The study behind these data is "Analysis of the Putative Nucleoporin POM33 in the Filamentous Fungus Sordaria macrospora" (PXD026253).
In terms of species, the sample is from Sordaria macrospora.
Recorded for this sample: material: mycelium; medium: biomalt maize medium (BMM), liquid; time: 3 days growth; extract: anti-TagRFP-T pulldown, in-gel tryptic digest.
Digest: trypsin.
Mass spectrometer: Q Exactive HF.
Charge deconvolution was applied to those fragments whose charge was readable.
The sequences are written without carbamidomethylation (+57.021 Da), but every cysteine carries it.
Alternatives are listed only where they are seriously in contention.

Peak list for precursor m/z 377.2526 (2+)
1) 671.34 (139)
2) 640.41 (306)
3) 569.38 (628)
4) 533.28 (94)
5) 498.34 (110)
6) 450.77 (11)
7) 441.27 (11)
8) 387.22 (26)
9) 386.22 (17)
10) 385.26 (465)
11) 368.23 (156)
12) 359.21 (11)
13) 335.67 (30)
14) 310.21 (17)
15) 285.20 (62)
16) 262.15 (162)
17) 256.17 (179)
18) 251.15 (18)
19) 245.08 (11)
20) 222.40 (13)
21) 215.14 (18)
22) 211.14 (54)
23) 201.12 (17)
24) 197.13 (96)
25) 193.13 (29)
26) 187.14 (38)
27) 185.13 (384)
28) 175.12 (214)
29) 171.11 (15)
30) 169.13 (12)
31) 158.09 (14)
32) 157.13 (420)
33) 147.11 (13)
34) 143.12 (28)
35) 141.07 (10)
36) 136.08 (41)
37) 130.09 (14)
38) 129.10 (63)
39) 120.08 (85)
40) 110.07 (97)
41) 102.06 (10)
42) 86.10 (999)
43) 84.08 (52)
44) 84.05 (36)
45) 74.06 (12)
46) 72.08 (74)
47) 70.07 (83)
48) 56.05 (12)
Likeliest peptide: LAAIPLR (99%)
Modified residues: none; Chemical formula: C35H64N10O8; Calculated mass: 752.4909 Da; Precursor error: -0.3 ppm; Share of listed intensity explained: 74%; Protein: Cytochrome P450 (SMACR_03578, A0A8S9A629); Position in protein: 606-612; Taxon: Sordaria macrospora; Measured neutral mass: 752.491 Da; Order not shown by the fragments: P5-L6
Assigned peaks:
imm(L/I): 86.10
y(5): 569.38
y(3): 385.26
a(2): 157.13
b(2): 185.13
y(6): 640.41
y(1): 175.12
b(3): 256.17
y(3)-NH3: 368.23
y(4): 498.34
imm(P): 70.07
int IP: 211.14
y(1)-NH3: 158.09